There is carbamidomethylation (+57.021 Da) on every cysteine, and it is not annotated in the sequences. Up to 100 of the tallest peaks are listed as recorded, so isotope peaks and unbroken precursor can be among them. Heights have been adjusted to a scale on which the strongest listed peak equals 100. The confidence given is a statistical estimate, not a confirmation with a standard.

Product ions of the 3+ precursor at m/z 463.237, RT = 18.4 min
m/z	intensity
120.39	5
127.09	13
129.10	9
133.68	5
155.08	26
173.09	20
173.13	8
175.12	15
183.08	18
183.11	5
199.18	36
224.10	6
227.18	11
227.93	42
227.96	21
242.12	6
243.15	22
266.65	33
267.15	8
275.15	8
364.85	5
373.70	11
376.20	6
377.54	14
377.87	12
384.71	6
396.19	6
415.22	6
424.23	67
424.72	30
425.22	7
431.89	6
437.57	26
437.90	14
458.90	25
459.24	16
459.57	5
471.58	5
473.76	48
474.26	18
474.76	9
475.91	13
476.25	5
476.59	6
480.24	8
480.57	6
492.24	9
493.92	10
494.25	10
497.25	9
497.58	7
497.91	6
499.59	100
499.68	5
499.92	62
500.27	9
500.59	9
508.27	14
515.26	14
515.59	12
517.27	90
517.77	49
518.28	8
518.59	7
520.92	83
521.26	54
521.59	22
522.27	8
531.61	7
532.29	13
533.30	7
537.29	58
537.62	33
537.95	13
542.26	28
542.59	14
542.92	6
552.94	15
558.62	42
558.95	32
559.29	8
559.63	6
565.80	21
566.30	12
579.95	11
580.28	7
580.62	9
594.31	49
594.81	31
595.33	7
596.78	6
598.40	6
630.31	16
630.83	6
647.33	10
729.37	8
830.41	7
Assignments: 175.12 y1+ +R, 532.29 y5+, 266.65 y5++, 647.33 y6+ +D, 373.70 y7++ +V, 424.23 y8++ +T, 473.76 y9++ +V, 517.27 y10++ +S, 565.80 y11++ +P, 377.54 y11+++, 594.31 y12++ +G, 729.37 y7-NH3+, 830.41 y8-NH3+, 415.22 y8-H2O++, 508.27 y10-H2O++, 183.08 b2-H2O+, 173.09 a2+, 242.12 int GPS, 267.15 y5++ M+1, 377.87 y11+++ M+1, 424.72 y8++ M+1, 425.22 y8++ M+2, 474.26 y9++ M+1, 474.76 y9++ M+2, 517.77 y10++ M+1, 518.28 y10++ M+2, 533.30 y5+ M+1, 566.30 y11++ M+1, 594.81 y12++ M+1
Match: EAGPSVTVDSGGRR
Posterior probability: 0.99
Mods: none | Elemental formula: C55H94N20O22 | Explained intensity: 36% | Stretches of unproven order: E1-A2, S10-R13

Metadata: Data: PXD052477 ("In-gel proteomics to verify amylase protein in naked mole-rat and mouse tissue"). Organisms in this study: Mus musculus and Heterocephalus glaber. Sample conditions: extract: in-gel tryptic digest. The protein sample was treated with trypsin for digestion. The fragmentation method was HCD, and the measurements were made on Orbitrap Exploris 480.